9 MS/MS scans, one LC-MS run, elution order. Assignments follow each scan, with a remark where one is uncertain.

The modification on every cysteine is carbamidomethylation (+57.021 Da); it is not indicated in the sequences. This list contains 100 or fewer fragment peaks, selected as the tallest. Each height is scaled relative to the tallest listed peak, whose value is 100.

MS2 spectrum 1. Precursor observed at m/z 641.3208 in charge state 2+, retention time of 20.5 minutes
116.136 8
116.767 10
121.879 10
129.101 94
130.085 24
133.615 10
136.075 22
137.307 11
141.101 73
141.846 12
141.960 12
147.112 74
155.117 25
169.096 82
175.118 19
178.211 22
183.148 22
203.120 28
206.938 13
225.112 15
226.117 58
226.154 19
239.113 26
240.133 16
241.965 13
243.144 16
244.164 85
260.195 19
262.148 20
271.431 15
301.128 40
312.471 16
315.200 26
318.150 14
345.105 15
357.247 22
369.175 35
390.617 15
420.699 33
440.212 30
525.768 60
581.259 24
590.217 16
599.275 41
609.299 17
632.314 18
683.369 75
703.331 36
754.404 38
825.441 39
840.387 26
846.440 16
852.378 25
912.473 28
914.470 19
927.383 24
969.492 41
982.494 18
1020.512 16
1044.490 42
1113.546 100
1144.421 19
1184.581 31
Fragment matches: 147.112 = y1 +K, 244.164 = y2 +P, 315.200 = y3 +A, 683.369 = y7, 754.404 = y8 +A, 825.441 = y9 +A, 912.473 = y10 +S, 969.492 = y11 +G, 1113.546 = y13 +GS, 1184.581 = y14 +A, 169.096 = b2 +PA, 226.117 = b3 +G, 599.275 = b8, 129.101 = y1-18, 130.085 = y1-17, 226.154 = y2-18, 581.259 = b8-18, 141.101 = a2, 632.314 = p-18^2, 240.133 = AAP internal, 369.175 = PAAE internal, 440.212 = PAAEA internal
Best hit: PAGSGSAAPAAEAPK (almost certain)
Elemental formula: C54H88N16O20; Mass error: -7.0 ppm; Cleavages seen: 11 of 14; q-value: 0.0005; Species: Flavobacterium johnsoniae; Order taken from the database: P9-E12

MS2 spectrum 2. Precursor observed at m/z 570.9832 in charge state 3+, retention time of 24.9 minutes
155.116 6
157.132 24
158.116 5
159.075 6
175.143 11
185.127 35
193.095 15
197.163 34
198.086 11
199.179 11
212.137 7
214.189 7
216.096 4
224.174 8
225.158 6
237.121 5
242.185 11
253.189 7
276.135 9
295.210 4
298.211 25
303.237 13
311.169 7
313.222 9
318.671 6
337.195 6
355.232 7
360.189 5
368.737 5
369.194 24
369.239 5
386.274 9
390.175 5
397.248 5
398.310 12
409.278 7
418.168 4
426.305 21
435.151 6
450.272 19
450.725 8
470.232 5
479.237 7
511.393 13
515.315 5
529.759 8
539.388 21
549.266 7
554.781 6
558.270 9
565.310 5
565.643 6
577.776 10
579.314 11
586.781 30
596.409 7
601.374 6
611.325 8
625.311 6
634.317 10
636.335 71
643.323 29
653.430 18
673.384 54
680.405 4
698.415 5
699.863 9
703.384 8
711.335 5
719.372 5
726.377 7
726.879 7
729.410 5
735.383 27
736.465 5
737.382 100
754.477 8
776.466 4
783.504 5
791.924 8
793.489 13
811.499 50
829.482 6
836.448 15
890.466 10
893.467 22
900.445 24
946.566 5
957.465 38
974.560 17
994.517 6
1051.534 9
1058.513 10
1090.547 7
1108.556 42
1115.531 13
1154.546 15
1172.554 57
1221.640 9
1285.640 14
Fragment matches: 175.143 = y1 +K(+28.03), 303.237 = y2 +K, 450.272 = y3 +M(+15.99), 579.314 = y4 +E, 636.335 = y5 +G, 318.671 = y5^2, 737.382 = y6 +T, 369.194 = y6^2, 900.445 = y7 +Y, 450.725 = y7^2, 957.465 = y8 +G, 479.237 = y8^2, 1058.513 = y9 +T, 529.759 = y9^2, 1115.531 = y10 +G, 558.270 = y10^2, 1172.554 = y11 +G, 586.781 = y11^2, 1285.640 = y12 +I, 643.323 = y12^2, 699.863 = y13^2 +L, 735.383 = y14^2 +A, 791.924 = y15^2 +I, 242.185 = b2 +KI, 313.222 = b3 +A, 426.305 = b4 +L, 539.388 = b5 +I, 596.409 = b6 +G, 653.430 = b7 +G, 754.477 = b8 +T, 811.499 = b9 +G, 974.560 = b10 +Y, 157.132 = y1-18, 158.116 = y1-17, 386.274 = y3-64, 515.315 = y4-64, 673.384 = y6-64, 719.372 = y6-18, 337.195 = y6-64^2, 360.189 = y6-18^2, 836.448 = y7-64, 893.467 = y8-64, 470.232 = y8-18^2, 994.517 = y9-64, 1051.534 = y10-64, 549.266 = y10-18^2, 1108.556 = y11-64, 1154.546 = y11-18, 554.781 = y11-64^2, 577.776 = y11-18^2, 1221.640 = y12-64, 611.325 = y12-64^2, 634.317 = y12-18^2, 703.384 = y14-64^2, 726.377 = y14-18^2, 224.174 = b2-18, 225.158 = b2-17, 295.210 = b3-18, 409.278 = b4-17, 736.465 = b8-18, 368.737 = b8-18^2, 793.489 = b9-18, 397.248 = b9-18^2, 214.189 = a2, 398.310 = a4, 511.393 = a5, 783.504 = a9, 946.566 = a10, 565.310 = p-17^3, 159.075 = GT internal, 185.127 = IA internal, 198.086 = GGT-18 internal, 216.096 = GGT internal, 276.135 = M(+15.99)K internal, 298.211 = IAL internal, 355.232 = ALIG internal, 435.151 = TGEM(+15.99) internal, 565.643 = p-17^3 M+1, 726.879 = y14-18^2 M+1
Best hit: KIALIGGTGYTGEM(+15.99)KK(+28.03) (about even); else KIALIGGTGYTGEM(+15.99)K(+28.03)K (about even)
Species: Flavobacterium johnsoniae

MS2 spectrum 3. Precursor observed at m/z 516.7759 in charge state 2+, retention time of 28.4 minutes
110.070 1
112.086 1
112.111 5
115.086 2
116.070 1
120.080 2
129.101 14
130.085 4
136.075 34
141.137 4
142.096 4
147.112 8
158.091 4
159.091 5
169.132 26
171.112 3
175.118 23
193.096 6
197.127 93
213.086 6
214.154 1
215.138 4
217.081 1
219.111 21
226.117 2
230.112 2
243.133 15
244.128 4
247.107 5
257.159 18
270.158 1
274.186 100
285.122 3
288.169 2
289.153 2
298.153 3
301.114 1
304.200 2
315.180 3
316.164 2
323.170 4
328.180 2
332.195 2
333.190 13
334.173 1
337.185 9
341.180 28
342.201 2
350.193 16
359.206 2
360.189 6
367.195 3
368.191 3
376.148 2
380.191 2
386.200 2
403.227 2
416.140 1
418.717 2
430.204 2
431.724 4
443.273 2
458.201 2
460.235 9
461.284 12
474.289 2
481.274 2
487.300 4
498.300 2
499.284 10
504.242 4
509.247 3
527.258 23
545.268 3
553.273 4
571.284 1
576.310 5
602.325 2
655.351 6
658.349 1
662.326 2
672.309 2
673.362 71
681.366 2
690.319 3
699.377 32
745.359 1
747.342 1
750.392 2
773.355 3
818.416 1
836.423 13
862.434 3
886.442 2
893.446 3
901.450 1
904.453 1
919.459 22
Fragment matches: none made
Best hit: no confident match

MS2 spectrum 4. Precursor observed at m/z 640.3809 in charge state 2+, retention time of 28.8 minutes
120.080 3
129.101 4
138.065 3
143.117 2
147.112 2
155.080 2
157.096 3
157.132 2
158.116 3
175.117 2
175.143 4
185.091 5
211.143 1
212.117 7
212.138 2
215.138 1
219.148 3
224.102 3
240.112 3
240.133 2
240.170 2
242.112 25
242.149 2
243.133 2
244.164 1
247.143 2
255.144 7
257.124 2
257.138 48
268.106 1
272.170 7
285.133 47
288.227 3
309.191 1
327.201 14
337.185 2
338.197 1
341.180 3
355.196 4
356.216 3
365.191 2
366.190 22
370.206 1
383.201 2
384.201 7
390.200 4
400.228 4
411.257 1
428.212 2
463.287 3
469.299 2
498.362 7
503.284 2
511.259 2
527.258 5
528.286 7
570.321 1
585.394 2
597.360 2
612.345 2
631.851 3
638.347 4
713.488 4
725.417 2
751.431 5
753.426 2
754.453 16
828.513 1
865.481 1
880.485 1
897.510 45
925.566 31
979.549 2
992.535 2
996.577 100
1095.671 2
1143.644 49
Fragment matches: none made
Best hit: unknown

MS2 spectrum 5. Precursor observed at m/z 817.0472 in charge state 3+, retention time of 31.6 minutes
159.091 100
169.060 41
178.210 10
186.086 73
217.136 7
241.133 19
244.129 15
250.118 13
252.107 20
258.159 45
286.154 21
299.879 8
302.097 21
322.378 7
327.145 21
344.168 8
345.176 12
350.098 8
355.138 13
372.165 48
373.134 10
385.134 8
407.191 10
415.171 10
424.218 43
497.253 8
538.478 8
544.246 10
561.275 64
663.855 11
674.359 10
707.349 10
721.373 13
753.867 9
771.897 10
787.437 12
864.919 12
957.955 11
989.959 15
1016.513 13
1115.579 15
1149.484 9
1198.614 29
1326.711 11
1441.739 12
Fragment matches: 424.218 = y3 +NYK, 561.275 = y4 +H, 674.359 = y5 +I, 787.437 = y6 +L, 1016.513 = y8 +ND, 1115.579 = y9 +V, 989.959 = y17^2, 186.086 = b2 +GQ, 372.165 = b3 +W, 407.191 = y3-17, 544.246 = y4-17, 1198.614 = y10-64, 1326.711 = y11-64, 1441.739 = y12-64, 957.955 = y17-64^2, 169.060 = b2-17, 355.138 = b3-17, 344.168 = a3, 244.129 = N(+0.98)K internal, 252.107 = HN internal, 258.159 = WV-28 internal, 286.154 = WV internal, 302.097 = ADD internal, 345.176 = TN(+0.98)K internal, 373.134 = ADDA internal, 415.171 = HNY internal, 159.091 = Imm-W
Best hit: GQWVADDATN(+0.98)KM(+15.99)VNDLIHNYK (highly likely)
Elemental formula: C106H161N29O36S; Mass error: -7.4 ppm; Cleavages seen: 9 of 20; Species: Flavobacterium johnsoniae; Order taken from the database: G1-Q2, A5-M12, N14-D15, N19-K21

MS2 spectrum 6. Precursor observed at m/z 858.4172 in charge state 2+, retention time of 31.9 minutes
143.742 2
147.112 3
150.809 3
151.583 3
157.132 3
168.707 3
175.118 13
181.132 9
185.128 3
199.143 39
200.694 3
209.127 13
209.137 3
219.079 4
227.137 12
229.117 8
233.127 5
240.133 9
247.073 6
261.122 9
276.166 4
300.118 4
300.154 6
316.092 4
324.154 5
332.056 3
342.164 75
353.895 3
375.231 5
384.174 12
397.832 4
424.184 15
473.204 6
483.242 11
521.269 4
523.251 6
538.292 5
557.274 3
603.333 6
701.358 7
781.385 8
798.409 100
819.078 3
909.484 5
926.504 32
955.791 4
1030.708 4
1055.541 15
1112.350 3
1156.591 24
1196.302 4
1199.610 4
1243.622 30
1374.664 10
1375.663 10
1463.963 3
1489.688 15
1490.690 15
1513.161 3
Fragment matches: 175.118 = y1 +R, 276.166 = y2 +T, 375.231 = y3 +V, 538.292 = y4 +Y, 701.358 = y5 +Y, 798.409 = y6 +P, 926.504 = y7 +K, 1055.541 = y8 +E, 1156.591 = y9 +T, 1243.622 = y10 +S, 1374.664 = y11 +M, 1489.688 = y12 +D, 227.137 = b2 +(+42.01)-AL, 342.164 = b3 +D, 473.204 = b4 +M, 521.269 = y4-17, 781.385 = y6-17, 909.484 = y7-17, 209.127 = b2-18, 324.154 = b3-18, 199.143 = a2, 219.079 = MS internal, 229.117 = LD internal, 233.127 = PY-28 internal, 247.073 = DM internal, 261.122 = PY internal, 424.184 = PYY internal, 523.251 = PYYV internal, 1375.663 = y11 M+1, 1490.690 = y12 M+1
Best hit: (+42.01)-ALDMSTEKPYYVTR (highly likely)
Elemental formula: C76H118N18O25S; Mass error: -2.2 ppm; Cleavages seen: 12 of 13; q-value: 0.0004; Species: Flavobacterium johnsoniae; Order taken from the database: A1-L2

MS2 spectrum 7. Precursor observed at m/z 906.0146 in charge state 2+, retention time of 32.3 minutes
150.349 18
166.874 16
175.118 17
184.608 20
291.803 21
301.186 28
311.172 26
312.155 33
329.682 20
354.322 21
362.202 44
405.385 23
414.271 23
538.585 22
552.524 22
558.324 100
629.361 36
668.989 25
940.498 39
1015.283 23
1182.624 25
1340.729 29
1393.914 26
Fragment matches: 362.202 = y3 +NTK, 558.324 = y5 +PV, 629.361 = y6 +A, 940.498 = y9 +PVD, 1182.624 = y11 +LE, 301.186 = b3 +TKA, 414.271 = b4 +L, 311.172 = PVN internal, 312.155 = PVD internal
Best hit: TKALTILEPVDAPVNTK via the M+1 peak (highly likely)
Elemental formula: C81H140N20O26; Cleavages seen: 7 of 16; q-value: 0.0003; Species: Flavobacterium johnsoniae; Order taken from the database: T1-A3, T5-I6, L7-E8, P9-D11, P13-V14, N15-K17

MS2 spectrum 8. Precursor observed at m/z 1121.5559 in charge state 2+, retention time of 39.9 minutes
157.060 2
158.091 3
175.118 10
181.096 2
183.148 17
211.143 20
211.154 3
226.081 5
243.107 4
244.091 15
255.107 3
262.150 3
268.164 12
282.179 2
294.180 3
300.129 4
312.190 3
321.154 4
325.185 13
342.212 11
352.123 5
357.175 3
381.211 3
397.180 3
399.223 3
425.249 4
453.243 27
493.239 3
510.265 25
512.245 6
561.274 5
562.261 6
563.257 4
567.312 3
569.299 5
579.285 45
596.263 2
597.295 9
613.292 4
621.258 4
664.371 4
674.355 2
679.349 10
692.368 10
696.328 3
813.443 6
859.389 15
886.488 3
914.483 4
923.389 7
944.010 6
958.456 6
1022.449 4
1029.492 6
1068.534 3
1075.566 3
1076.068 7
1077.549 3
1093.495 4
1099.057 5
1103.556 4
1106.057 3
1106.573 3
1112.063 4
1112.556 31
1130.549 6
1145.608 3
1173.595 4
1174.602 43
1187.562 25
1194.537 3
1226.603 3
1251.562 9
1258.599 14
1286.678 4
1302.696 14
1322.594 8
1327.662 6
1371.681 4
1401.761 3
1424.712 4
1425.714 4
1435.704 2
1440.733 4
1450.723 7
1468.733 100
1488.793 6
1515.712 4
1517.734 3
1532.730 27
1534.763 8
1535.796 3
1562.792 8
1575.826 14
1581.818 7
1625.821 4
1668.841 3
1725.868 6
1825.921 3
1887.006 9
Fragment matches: 175.118 = y1 +R, 262.150 = y2 +S, 512.245 = y4 +SY, 613.292 = y5 +T, 923.389 = y7 +YM(+15.99), 1022.449 = y8 +V, 1093.495 = y9 +A, 1194.537 = y10 +T, 1251.562 = y11 +G, 1322.594 = y12 +A, 1532.730 = y14 +PL, 211.143 = b2 +(+26.02)-LA, 268.164 = b3 +G, 325.185 = b4 +G, 453.243 = b5 +Q, 510.265 = b6 +G, 597.295 = b7 +S, 158.091 = y1-17, 596.263 = y5-17, 696.328 = y6-64, 859.389 = y7-64, 958.456 = y8-64, 1029.492 = y9-64, 1130.549 = y10-64, 1187.562 = y11-64, 1258.599 = y12-64, 1371.681 = y13-64, 1468.733 = y14-64, 1515.712 = y14-17, 1581.818 = y15-64, 1668.841 = y16-64, 1725.868 = y17-64, 493.239 = b6-17, 579.285 = b7-18, 692.368 = b8-18, 1302.696 = b15-17, 183.148 = a2, 425.249 = a5, 569.299 = a7, 1112.556 = p-18^2, 243.107 = GGQ internal, 282.179 = PLA internal, 300.129 = GGQG internal
Best hit: (+26.02)-LAGGQGSLPLAGTAVYM(+15.99)TSYSR (highly likely)
Mass error: -5.7 ppm; Cleavages seen: 17 of 21; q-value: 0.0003; Species: Flavobacterium johnsoniae; Order taken from the database: L1-A2, P9-L10, Y16-M17, S19-Y20

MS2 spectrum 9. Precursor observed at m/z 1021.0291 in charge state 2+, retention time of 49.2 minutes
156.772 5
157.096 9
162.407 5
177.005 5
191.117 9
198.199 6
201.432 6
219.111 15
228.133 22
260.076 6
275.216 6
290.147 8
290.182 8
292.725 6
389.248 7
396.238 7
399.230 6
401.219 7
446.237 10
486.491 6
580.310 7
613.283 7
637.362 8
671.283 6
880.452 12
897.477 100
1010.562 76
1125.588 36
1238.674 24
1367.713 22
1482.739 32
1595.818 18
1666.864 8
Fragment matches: 290.182 = y2 +SR(+28.03), 389.248 = y3 +V, 637.362 = y5 +TF, 897.477 = y7 +PY, 1010.562 = y8 +I, 1125.588 = y9 +D, 1238.674 = y10 +L, 1367.713 = y11 +E, 1482.739 = y12 +D, 1595.818 = y13 +L, 1666.864 = y14 +A, 157.096 = b2 +GV, 228.133 = b3 +A, 446.237 = b5 +FA, 880.452 = y7-17, 191.117 = AF-28 internal, 219.111 = AF internal, 290.147 = AFA internal
Best hit: GVAFALDELDIPYTFVSR(+28.03) (highly likely)
Elemental formula: C96H145N21O28; Mass error: -6.4 ppm; Cleavages seen: 13 of 17; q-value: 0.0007; Species: Flavobacterium johnsoniae; Order taken from the database: G1-V2, P12-Y13, T14-F15, S17-R18

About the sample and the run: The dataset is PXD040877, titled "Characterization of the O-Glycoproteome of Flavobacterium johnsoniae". organism=Flavobacterium johnsoniae UW101. The sample: strain: UW101; material: soluble fraction; extract: SDS-PAGE gel bands, trypsin digest. Digestion of the proteins employed trypsin. The measurements were made on Orbitrap Fusion Lumos.